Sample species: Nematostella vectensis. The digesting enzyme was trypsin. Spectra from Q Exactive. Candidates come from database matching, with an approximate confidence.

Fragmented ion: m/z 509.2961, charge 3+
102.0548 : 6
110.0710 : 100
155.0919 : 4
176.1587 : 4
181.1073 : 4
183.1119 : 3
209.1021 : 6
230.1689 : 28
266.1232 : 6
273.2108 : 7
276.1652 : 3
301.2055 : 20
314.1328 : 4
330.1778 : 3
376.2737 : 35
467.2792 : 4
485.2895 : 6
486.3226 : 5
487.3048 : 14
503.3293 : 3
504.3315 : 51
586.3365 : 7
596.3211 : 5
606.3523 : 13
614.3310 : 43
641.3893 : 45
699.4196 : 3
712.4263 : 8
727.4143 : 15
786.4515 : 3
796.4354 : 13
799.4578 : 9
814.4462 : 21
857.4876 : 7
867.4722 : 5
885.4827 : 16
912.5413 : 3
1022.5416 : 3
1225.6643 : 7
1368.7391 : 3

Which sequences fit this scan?
(tmt)-APSELSAHQK(tmt) (very high, 99%)

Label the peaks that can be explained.
  376.27 y1 +K(tmt)
  504.33 y2 +Q
  641.39 y3 +H
  712.43 y4 +A
  799.46 y5 +S
  912.54 y6 +L
  1225.66 y9 +PSE
  301.21 b1 +(tmt)-A
  485.29 b3 +PS
  614.33 b4 +E
  727.41 b5 +L
  814.45 b6 +S
  885.48 b7 +A
  1022.54 b8 +H
  486.32 y2-H2O
  487.30 y2-NH3
  467.28 b3-H2O
  596.32 b4-H2O
  796.44 b6-H2O
  867.47 b7-H2O
  273.21 a1
  586.34 a4
  699.42 a5
  786.45 a6
  857.49 a7
  181.11 internal-AH-CO
  209.10 internal-AH
  266.12 internal-HQ
  314.13 internal-PSE
  102.05 imm. E
  110.07 imm. H
  230.17 intact tag